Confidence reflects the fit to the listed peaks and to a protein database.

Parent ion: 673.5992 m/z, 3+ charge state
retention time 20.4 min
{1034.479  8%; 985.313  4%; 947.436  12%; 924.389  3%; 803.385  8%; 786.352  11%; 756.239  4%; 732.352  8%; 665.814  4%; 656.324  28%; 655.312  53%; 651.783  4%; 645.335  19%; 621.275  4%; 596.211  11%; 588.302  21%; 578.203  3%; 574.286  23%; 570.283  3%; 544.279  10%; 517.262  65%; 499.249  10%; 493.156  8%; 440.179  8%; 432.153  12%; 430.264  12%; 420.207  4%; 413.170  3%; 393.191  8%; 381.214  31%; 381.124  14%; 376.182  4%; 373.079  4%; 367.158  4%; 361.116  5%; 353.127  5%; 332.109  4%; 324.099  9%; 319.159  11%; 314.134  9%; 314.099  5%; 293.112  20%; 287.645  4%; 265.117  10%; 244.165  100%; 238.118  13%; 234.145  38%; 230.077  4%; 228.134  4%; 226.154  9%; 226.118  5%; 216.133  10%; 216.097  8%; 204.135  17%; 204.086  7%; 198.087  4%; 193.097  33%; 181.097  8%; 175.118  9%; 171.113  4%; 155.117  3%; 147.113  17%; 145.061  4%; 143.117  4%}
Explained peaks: 147.113 (y1) | 193.097 (a1) | 204.135 (y2) | 314.134 (int PTD) | 319.159 (y3) | 353.127 (a2) | 381.124 (b2) | 393.191 (y8-H2O++) | 420.207 (y4) | 499.249 (y5-H2O) | 517.262 (y5) | 570.283 (y6-H2O) | 578.203 (b4-H2O) | 588.302 (y6) | 596.211 (b4) | 756.239 (b5) | 786.352 (y8-NH3) | 803.385 (y8) | 947.436 (y10) | 985.313 (b7) | 1034.479 (y11)
Top hit: [Carbamidomethyl]-YC[Carbamidomethyl]SQC[Carbamidomethyl]NDSGSQSAPTDGK (70%)

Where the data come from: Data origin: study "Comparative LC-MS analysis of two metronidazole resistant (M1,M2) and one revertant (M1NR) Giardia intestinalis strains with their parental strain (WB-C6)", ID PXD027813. The specimen is from Giardia lamblia ATCC 50803. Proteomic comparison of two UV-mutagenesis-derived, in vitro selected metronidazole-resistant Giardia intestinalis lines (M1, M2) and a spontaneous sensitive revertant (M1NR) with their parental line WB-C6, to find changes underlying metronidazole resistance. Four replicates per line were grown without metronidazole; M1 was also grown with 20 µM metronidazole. Sample details: material: trophozoite cells; medium: TYI-S-33; strain: WB-C6; genotype: parental, metronidazole sensitive. The digesting enzyme was trypsin. Mass spectrometer Q Exactive Plus, fragmentation HCD.